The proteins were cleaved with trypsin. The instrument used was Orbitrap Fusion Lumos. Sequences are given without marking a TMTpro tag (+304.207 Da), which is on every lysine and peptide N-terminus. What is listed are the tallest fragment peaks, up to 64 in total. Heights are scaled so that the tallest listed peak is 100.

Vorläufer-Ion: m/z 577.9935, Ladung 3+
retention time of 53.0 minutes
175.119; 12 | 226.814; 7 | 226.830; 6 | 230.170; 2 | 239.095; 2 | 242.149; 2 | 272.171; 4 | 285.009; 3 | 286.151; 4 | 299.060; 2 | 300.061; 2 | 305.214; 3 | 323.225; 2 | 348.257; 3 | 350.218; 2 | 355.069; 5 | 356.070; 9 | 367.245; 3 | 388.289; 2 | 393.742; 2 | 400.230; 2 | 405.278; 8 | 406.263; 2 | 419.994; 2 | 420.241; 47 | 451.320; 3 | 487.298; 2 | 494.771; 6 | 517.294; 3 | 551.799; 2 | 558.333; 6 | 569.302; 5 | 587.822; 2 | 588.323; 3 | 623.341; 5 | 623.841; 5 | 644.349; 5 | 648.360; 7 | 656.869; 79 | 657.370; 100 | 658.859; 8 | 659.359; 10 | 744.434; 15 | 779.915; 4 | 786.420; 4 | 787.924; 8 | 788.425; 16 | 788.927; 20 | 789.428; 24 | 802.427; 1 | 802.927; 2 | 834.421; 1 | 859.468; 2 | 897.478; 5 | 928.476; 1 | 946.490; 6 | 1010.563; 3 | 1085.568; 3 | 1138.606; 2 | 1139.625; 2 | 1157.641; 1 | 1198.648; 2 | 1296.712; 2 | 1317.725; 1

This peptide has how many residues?
It has 13 residues.

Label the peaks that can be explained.
175.12 → y1
242.15 → internal LQ
286.15 → y2-NH3
305.21 → intact tag
367.25 → internal PLR
393.74 → b4^2+
420.24 → b1
487.30 → y4
494.77 → b6^2+
517.29 → b2
551.80 → y10^2+
558.33 → y5
569.30 → internal PLRSD
587.82 → b8^2+
623.34 → b9^2+
623.84 → b9^2+ isotope
648.36 → y12-NH3^2+
656.87 → y12^2+
657.37 → y12^2+ isotope
658.86 → b10^2+
659.36 → b10^2+ isotope
744.43 → y7
859.47 → y8
928.48 → y9-H2O
946.49 → y9
1085.57 → y10-NH3
1198.65 → y11-NH3

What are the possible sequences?
DPLRSDSVAALQR
Chance of being right: 99%

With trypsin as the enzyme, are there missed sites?
1 altogether: after R4.